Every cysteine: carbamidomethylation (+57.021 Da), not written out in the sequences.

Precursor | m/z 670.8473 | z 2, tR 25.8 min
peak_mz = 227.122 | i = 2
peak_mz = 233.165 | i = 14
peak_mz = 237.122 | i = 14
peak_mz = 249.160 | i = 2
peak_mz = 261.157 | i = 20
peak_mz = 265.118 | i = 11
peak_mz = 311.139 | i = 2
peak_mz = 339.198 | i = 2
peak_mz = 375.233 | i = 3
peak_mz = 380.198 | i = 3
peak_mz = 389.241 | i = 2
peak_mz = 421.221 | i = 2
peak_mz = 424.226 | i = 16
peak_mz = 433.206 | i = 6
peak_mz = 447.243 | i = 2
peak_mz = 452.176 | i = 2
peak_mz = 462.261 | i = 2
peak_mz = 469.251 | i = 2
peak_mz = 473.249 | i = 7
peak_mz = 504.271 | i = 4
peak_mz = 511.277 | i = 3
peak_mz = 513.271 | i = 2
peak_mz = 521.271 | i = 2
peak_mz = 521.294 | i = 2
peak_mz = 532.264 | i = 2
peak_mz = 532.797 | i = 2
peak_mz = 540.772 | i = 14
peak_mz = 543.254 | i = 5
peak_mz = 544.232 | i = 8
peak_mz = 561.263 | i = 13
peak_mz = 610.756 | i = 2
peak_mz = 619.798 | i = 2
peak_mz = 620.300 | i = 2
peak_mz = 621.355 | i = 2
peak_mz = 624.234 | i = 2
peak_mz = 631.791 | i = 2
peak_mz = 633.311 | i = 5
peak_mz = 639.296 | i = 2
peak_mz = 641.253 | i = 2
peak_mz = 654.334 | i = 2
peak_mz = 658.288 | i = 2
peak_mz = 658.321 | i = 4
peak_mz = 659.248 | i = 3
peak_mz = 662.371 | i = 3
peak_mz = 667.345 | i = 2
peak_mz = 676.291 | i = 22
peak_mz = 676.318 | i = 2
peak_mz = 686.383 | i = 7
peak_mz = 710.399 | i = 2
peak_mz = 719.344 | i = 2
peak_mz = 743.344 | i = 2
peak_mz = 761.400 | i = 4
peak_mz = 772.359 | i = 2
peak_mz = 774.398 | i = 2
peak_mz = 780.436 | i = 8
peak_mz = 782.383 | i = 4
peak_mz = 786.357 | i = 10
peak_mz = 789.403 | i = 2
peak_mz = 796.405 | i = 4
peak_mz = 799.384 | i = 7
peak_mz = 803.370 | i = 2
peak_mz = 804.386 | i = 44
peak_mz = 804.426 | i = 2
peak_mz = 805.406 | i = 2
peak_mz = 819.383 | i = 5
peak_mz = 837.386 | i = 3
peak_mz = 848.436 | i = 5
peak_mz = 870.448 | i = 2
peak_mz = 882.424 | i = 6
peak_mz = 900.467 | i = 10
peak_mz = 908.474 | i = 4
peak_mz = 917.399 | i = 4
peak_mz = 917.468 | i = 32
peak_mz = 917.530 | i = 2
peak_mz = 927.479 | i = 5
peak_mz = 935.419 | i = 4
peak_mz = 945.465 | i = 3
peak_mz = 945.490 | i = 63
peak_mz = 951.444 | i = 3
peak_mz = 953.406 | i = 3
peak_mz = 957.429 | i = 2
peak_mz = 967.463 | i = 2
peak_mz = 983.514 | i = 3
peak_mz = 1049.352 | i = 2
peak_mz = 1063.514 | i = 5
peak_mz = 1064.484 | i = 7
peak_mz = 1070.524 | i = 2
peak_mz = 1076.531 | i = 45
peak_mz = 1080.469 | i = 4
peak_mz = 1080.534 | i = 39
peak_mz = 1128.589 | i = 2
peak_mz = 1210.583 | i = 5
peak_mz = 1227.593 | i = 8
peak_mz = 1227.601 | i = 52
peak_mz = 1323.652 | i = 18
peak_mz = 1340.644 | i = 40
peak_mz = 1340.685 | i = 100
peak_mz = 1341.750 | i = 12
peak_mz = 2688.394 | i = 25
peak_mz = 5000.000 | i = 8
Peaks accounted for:
* 433.206 = y4+
* 561.263 = y5+ +Q
* 676.291 = y6+ +D
* 804.386 = y7+ +K
* 917.468 = y8+ +I
* 1227.601 = y10+ +FY
* 261.157 = b2+ +IF
* 424.226 = b3+ +Y
* 780.436 = b6+ +IKD
* 908.474 = b7+ +Q
* 1080.534 = b9+ +GD
* 540.772 = b9++
* 543.254 = y5-H2O+
* 544.232 = y5-NH3+
* 658.288 = y6-H2O+
* 1210.583 = y10-NH3+
* 1063.514 = b9-NH3+
* 532.264 = b9-NH3++
* 233.165 = a2+
* 1340.685 = p+
Call: IFYIKDQGDNK
Certainty: secure, 99%
Elemental formula: C61H93N15O19
Calculated mass: 1339.6772 Da
Precursor error: +2.1 ppm
Intensity explained: 47%
Bond coverage: 8 of 10
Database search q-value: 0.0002
Stretches of unproven order: G8-D9, N10-K11

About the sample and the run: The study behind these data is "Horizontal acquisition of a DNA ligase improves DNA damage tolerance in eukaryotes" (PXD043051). Sample organism: Adineta vaga. Conditions of this sample: material: whole animal soluble protein extract. The protease used was trypsin. The data come from timsTOF Pro.